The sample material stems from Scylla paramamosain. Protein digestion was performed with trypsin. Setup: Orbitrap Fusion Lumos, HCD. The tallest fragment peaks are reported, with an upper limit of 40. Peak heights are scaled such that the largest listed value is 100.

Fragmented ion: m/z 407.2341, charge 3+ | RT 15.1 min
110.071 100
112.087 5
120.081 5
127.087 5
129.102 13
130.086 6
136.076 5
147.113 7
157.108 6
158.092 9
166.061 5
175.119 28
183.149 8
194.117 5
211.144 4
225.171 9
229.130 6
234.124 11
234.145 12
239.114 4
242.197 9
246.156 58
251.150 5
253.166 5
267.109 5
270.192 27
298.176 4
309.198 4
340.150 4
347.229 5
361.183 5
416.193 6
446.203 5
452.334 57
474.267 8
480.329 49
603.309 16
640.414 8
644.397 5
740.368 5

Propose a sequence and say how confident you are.
RIPLHELDAR
How sure: 0.99

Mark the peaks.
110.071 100 imm H
112.087 5 imm R-17
120.081 5 n/a
127.087 5 b2-17^2
129.102 13 n/a
130.086 6 n/a
136.076 5 n/a
147.113 7 n/a
157.108 6 y1-18
158.092 9 y1-17
166.061 5 n/a
175.119 28 y1
183.149 8 internal IP-28
194.117 5 n/a
211.144 4 internal IP
225.171 9 n/a
229.130 6 y2-17
234.124 11 n/a
234.145 12 n/a
239.114 4 internal HE-28
242.197 9 a2
246.156 58 y2
251.150 5 internal LH
253.166 5 b2-17
267.109 5 internal HE
270.192 27 b2
298.176 4 n/a
309.198 4 b5^2
340.150 4 n/a
347.229 5 n/a
361.183 5 y3
416.193 6 n/a
446.203 5 n/a
452.334 57 a4
474.267 8 y4
480.329 49 b4
603.309 16 y5
640.414 8 n/a
644.397 5 n/a
740.368 5 y6

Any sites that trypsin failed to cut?
Total missed: 1 (after R1).